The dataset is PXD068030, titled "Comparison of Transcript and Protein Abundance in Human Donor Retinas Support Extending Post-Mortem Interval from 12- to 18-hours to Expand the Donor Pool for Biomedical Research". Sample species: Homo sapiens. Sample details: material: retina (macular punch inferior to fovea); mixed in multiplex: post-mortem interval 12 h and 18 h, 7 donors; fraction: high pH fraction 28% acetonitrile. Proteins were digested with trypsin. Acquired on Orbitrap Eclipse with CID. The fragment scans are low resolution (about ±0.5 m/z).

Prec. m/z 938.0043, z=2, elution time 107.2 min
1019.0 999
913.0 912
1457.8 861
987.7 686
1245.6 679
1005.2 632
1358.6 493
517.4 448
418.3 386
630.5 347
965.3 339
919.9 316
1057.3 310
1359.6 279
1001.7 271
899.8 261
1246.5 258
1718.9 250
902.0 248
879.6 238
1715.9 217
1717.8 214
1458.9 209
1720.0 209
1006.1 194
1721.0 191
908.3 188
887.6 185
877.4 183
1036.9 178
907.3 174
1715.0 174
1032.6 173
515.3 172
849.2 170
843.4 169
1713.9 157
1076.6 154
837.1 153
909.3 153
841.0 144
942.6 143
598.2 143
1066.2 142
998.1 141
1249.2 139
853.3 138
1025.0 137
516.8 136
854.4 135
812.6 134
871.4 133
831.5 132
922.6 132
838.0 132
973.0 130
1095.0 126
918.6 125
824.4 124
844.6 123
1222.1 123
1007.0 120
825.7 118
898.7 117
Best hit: (tmtpro)-IVIGMDVAASEFYR - very likely
PTMs: a TMTpro tag on the N-terminus; Molecular formula: C79[13C]7H136N18[15N]2O24S; Monoisotopic mass: 1873.9933 Da; Cleavages seen: 5 of 13; Protein: Gamma-enolase (ENO2, P09104); Position in protein: 240-253; Measured neutral mass: 1873.994 Da
Fragment assignments: {"y7": 843.4, "y8": 942.6, "y11": 1245.6, "y12": 1358.6, "y13": 1457.8, "b1": 418.3, "b2": 517.4, "b3": 630.5, "b7": 1032.6, "y11 iso1": 1246.5, "y12 iso1": 1359.6, "y13 iso1": 1458.9}